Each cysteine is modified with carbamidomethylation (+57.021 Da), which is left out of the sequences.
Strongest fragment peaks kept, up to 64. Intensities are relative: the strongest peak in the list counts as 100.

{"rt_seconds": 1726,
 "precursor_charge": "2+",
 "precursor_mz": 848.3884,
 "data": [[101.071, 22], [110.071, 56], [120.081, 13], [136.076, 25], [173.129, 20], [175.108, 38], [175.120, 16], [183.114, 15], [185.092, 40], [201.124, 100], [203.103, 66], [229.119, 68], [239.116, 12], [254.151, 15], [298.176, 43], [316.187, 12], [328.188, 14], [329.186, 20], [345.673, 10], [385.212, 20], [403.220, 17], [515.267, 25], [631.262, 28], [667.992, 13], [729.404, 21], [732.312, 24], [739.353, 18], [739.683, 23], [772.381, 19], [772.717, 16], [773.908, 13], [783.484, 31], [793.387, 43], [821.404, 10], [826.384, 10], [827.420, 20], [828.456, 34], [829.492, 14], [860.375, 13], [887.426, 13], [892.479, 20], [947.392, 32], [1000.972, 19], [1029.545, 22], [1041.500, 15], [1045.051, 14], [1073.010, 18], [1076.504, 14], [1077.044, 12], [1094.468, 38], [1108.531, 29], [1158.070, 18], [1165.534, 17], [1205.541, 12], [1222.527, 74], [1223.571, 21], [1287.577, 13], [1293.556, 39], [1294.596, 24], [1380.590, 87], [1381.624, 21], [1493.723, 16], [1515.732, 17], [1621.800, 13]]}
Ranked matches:
1. TTISAGAFSQTHCVTD [0.99]
Error: +3.1 ppm
Matched intensity: 41%
Bonds covered: 8 of 15
Protein's organism: Homo sapiens
Peak annotations:
1380.590,y_13
1222.527,y_11
203.103,b_2
110.071,Imm-H
298.176,b_3-H2O
185.092,b_2-H2O
1293.556,y_12
175.108,a_2
1094.468,y_9
947.392,y_8
631.262,y_5
732.312,y_6
101.071,Imm-Q
385.212,b_4-H2O
329.186,ISAG internal
403.220,b_4
120.081,Imm-F
316.187,b_3

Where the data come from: The sample comes from Homo sapiens. Peptides were fragmented with HCD.